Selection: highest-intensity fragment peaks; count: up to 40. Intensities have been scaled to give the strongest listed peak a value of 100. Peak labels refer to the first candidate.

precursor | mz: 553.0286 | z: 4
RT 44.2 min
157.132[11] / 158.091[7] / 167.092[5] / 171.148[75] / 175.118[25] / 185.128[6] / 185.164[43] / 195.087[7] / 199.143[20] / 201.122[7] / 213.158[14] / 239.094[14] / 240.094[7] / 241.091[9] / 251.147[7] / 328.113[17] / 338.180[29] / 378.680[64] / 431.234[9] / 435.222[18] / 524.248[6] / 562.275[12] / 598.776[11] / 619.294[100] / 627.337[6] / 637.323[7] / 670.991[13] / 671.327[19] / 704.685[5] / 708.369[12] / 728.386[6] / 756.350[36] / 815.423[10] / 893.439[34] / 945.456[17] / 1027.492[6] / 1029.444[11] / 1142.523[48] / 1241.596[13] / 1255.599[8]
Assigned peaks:
175.118 y1+
431.234 y4+
562.275 y5+
619.294 y6+
756.350 y7+
378.680 y7++
435.222 y8++
598.776 y11++
670.991 y18+++
199.143 b2+
158.091 y1-NH3+
171.148 a2+
167.092 internal HG-CO
185.164 internal VL-CO
195.087 internal HG
213.158 internal VL
251.147 internal IH
328.113 internal PDD
671.327 y18+++ iso1
Putative peptide: VVLVREETSPDDIHGMNAAR [probable]
Modified residues: none
Elemental formula: C92H153N29O32S
Mass error: -4.7 ppm
Matched intensity: 65%
From protein: Pyruvate, phosphate dikinase (ppdK, A0A0K2GF53)
Residues: 428-447
Precursor neutral mass: 2208.085 Da
Order taken from the database: L3-S9, P10-D12, N17-A19

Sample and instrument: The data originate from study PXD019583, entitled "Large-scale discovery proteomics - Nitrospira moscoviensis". Sample: Nitrospira moscoviensis. Experimental condition: run type: fraction series; strain: M-1; genome: NZ_CP011801.1; material: cells; medium: NOB mineral salts medium with nitrite; setting: membrane bioreactor, steady state; extract: soluble protein fraction, high pH reversed-phase fractionated; fraction: high pH fraction 4. Proteolytic enzyme: trypsin. The mass spectrometer used for acquisition was Q Exactive.